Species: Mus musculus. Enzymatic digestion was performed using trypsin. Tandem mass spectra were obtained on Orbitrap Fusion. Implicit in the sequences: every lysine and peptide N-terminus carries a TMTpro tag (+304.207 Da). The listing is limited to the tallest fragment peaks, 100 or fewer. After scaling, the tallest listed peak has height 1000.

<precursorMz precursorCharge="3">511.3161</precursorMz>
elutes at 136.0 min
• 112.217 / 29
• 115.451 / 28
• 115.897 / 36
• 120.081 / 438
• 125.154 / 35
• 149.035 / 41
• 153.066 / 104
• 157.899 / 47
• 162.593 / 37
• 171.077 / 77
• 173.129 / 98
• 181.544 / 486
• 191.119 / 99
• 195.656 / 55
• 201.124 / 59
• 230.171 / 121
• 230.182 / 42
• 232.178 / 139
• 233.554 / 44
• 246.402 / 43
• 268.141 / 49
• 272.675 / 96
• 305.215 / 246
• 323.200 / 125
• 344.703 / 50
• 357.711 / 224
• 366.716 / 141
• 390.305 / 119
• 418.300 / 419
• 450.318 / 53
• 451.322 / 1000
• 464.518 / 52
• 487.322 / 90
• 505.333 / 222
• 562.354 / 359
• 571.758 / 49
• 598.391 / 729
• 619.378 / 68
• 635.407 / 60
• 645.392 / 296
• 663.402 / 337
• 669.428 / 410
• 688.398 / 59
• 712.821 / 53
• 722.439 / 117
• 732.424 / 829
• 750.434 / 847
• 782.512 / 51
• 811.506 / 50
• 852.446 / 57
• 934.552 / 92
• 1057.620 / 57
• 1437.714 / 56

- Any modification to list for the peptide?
  Negative.

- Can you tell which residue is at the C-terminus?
  Lysine, K.

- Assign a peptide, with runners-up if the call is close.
  ISGTSIAFK
How sure: 99%

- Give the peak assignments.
  F immonium 120.081, internal SI-CO 173.129, internal SI 201.124, cleaved tag 305.215, a1 390.305, b1 418.300, y1 451.322, b2-H2O 487.322, b2 505.333, b3 562.354, y2 598.391, a4 635.407, b4-H2O 645.392, b4 663.402, y3 669.428, a5 722.439, b5-H2O 732.424, b5 750.434, y4 782.512, b7 934.552

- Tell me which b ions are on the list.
  b1, b2, b3, b4, b5 and b7.

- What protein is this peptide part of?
  Serine/threonine-protein kinase MARK1 (Mark1, Q8VHJ5), residues 775 to 783; number of other genes with the same peptide: 1.

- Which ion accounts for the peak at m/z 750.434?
  The annotation at m/z 750.434 is b5, which stands for the first 5 residues (ISGTS), charge 1+.

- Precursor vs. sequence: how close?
  The calculated value is m/z 511.3162, and the resulting error is -0.1 ppm.